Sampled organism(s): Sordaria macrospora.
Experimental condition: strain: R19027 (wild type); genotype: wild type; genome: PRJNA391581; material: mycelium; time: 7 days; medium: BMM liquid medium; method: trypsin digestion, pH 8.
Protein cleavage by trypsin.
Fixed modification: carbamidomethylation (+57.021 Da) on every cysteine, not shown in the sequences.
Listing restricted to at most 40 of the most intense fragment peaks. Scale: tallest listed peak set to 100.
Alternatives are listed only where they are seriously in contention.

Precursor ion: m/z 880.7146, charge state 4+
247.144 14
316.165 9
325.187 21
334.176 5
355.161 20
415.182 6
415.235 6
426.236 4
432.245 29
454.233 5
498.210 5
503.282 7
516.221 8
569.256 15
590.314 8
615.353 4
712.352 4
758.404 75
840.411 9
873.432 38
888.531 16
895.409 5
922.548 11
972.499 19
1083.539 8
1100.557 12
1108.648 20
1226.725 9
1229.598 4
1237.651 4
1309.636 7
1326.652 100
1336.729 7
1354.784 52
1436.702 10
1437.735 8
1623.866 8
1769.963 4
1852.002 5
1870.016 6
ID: FVSVTVVRPAGLQPTTDTPVQPEQVDPASAPSTK (probable, 90%)
PTMs: none
Monoisotopic mass: 3518.8257 Da
Error: +1.0 ppm
Intensity explained: 85%
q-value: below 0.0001
From protein: Peroxisomal ATPase PEX1 (SMACR_08047, A0A8S8ZSN9)
Protein's organism: Sordaria macrospora
Residues the ladder does not order: F1-V2, V4-R8, P9-L12, P14-T18, P19-Q21, P27-A28, P31-K34
Identified fragments:
247.144: b2
316.165: b3-H2O
325.187: internal PVQ
334.176: b3
355.161: internal QPE
415.182: internal PTTD
415.235: b4-H2O
426.236: internal TPVQ
432.245: y4
454.233: internal VQPE
503.282: y5
569.256: internal PEQVD
590.314: y6
615.353: b6-H2O
758.404: y8
873.432: y9
888.531: b8
972.499: y10
1083.539: y21++
1100.557: y11
1226.725: b12
1229.598: y12
1309.636: y13-NH3
1326.652: y13
1354.784: b13
1436.702: y14-H2O
1852.002: b18-H2O
1870.016: b18